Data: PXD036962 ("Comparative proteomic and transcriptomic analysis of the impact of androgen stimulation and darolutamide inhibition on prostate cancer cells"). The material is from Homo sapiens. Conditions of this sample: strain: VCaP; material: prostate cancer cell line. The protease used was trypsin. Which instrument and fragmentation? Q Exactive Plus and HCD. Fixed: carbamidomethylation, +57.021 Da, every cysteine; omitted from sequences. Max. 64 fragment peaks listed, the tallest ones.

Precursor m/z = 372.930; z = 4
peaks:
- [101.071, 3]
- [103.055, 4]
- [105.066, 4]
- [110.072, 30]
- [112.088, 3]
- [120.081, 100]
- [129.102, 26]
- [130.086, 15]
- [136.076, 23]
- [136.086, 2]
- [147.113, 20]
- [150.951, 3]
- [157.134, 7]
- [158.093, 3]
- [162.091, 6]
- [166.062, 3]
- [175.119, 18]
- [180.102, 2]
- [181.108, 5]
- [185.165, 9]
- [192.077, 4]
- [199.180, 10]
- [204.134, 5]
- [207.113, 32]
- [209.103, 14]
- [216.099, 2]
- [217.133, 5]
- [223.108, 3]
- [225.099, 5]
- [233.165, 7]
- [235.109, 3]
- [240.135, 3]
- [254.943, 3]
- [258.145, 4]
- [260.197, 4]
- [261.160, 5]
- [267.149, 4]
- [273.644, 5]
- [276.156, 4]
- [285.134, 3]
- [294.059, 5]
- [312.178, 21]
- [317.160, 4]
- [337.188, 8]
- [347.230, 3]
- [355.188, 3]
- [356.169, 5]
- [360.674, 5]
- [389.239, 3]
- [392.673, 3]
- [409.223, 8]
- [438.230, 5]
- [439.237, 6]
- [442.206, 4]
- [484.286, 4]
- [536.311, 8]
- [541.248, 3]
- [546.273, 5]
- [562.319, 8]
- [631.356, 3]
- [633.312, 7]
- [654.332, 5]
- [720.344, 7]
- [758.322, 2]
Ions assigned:
175.119: y1+
312.178: y2+
541.248: y4+
654.332: y5+
158.093: y1-NH3+
267.149: a2+
101.071: imm. Q
110.072: imm. H
112.088: imm. R-NH3
120.081: imm. F
Best hit: FFSQTSHLNDHR, 0.90
Chemical formula: C65H93N21O20
Calculated mass: 1487.6906 Da
Intensity explained: 35%
Cleavages seen: 4 of 11
Source protein: Zinc finger protein interacting with ribonucleoprotein K (ZIK1, Q3SY52)
Position in protein: 275-286
Order not fixed by the main ion series: F1-H7, N9-D10